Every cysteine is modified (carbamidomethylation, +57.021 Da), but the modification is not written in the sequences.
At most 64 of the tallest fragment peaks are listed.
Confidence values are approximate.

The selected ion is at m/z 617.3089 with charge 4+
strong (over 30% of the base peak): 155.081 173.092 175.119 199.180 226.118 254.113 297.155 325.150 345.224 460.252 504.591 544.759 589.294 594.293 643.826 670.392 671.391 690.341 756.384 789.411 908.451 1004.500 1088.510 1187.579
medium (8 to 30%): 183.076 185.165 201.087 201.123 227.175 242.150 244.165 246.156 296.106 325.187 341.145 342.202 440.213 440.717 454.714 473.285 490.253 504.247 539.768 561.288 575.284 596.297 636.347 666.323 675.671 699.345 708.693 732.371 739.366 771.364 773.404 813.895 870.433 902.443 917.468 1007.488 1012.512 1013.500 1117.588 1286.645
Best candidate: EAAAVLQEREDHLSQVTEDVAR (99%)
Calculated mass: 2465.2146 Da | Error: -3.3 ppm | Share of listed intensity explained: 37% | Protein: Chromosome partition protein Smc (smc, Q5LNH7) | Species: Ruegeria pomeroyi | Observed mass: 2465.206 Da | Stretches of unproven order: E1-A2, L6-H12
Matched peaks:
173.092: a2+
175.119: y1+
183.076: b2-H2O+
201.087: b2+
242.150: internal AAV
246.156: y2+
254.113: b3-H2O+
325.150: b4-H2O+
345.224: y3+
460.252: y4+
589.294: y5+
666.323: b12-H2O++
675.671: y17+++
690.341: y6+
708.693: y18+++
732.371: y19+++
789.411: y7+
917.468: y8+
1004.500: y9+
1117.588: y10+

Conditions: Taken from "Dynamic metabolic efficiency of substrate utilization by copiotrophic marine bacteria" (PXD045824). The study's record names Alteromonas macleodii and Ruegeria pomeroyi DSS-3. Conditions of this sample: strain: DSS-3; material: cells; medium: glucose + acetate. Proteolytic enzyme: trypsin. MS instrument: Orbitrap Fusion.